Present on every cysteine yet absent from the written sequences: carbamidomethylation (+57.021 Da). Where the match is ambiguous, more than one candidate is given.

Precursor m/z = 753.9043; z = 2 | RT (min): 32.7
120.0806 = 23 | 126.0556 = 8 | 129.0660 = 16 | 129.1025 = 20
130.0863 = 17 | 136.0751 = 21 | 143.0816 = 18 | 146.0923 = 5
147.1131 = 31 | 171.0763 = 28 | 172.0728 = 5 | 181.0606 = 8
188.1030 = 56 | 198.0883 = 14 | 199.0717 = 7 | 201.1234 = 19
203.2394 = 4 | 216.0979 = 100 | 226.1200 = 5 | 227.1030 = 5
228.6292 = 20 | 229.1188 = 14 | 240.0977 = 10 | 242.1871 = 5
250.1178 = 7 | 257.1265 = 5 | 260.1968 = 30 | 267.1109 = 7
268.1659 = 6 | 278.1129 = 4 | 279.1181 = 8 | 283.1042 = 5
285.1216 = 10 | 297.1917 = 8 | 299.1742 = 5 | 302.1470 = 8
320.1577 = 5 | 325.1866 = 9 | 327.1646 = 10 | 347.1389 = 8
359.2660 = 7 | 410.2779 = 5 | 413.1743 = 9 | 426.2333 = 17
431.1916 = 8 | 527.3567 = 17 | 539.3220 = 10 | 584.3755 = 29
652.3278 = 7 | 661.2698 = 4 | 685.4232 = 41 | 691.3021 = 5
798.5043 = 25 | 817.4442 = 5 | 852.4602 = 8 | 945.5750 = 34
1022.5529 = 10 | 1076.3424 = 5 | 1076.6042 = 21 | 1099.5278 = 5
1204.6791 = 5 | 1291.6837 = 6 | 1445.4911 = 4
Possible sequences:
  NTSQMFITGPAVIK 99%
Molecular formula: C67H111N17O20S; Calculated monoisotopic mass: 1505.7912 Da; Mass error: +1.9 ppm; Explained intensity: 63%; Observed mass: 1505.794 Da; Residues whose order the peaks leave open: N1-T2, P10-A11
Ions assigned: y1 at 147.11; y2 at 260.20; y3 at 359.27; y5 at 527.36; y6 at 584.38; y7 at 685.42; y8 at 798.50; y9 at 945.58; y10 at 1076.60; y11 at 1204.68; b2 at 216.10; b4 at 431.19; y1-H2O at 129.10; y1-NH3 at 130.09; y2-H2O at 242.19; b2-H2O at 198.09; b2-NH3 at 199.07; b3-H2O at 285.12; b4-H2O at 413.17; a2 at 188.10; internal-GPA at 226.12; internal-PAV at 268.17; internal-MF at 279.12; internal-GPAV at 325.19; internal-TGPA at 327.16; internal-SQM at 347.14; immonium F at 120.08

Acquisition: Enzyme: trypsin. How were the spectra acquired? On Q Exactive HF, using HCD.